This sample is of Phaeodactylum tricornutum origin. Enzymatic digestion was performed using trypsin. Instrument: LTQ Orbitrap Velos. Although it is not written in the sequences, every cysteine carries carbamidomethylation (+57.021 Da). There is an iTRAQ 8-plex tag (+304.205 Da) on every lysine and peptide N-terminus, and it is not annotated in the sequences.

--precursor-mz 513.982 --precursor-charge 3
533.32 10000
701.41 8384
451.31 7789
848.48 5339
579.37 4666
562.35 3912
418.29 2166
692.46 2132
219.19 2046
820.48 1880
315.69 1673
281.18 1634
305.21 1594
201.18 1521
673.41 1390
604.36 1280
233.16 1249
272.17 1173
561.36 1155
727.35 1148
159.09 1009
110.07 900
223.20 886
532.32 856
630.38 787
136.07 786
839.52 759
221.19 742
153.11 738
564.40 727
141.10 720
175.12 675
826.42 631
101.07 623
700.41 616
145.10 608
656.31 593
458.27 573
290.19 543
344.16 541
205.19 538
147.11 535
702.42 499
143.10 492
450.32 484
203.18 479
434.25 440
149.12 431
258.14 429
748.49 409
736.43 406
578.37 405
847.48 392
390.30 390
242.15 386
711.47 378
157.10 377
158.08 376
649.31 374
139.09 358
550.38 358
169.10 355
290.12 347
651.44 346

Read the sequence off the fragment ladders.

The precursor m/z of 513.982 at charge 3+ translates to a neutral mass of 1538.924 Da.

y-ion ladder, read starting at the C-terminus, from H2O plus a proton (19.018):
y1 451.31: +432.29 = K(+304.21)
y2 579.37: +128.06 = Q
y3 692.46: +113.09 = L/I
y4 839.52: +147.06 = F
Subtract the last y ion from the whole peptide (MH+): 700.41 = a gap (residues unknown)

b fragments, read from the N-terminus, starting with one proton (1.007):
b1 418.29: +417.28 = L/I with the terminal +304.21
b2 533.32: +115.03 = D
b3 630.38: +97.06 = P
b4 701.41: +71.03 = A
b5 848.48: +147.07 = F
From the last b ion to the whole peptide (MH+ - H2O): 673.44 = a gap (residues unknown)

The peptide in the match is IDPAFIQK, at 1538.928 Da by calculation. These steps cannot tell L from I.

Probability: 0.99
Peak annotations:
imm Q 101.07
internal PA-CO 141.10
internal PA 169.10
y2++ 290.19
intact tag 305.21
a1+ 390.30
b1+ 418.29
y1+ 451.31
b2+ 533.32
y2-H2O+ 561.36
y2-NH3+ 562.35
y2+ 579.37
b3+ 630.38
a4+ 673.41
y3+ 692.46
b4+ 701.41
a5+ 820.48
y4+ 839.52
b5+ 848.48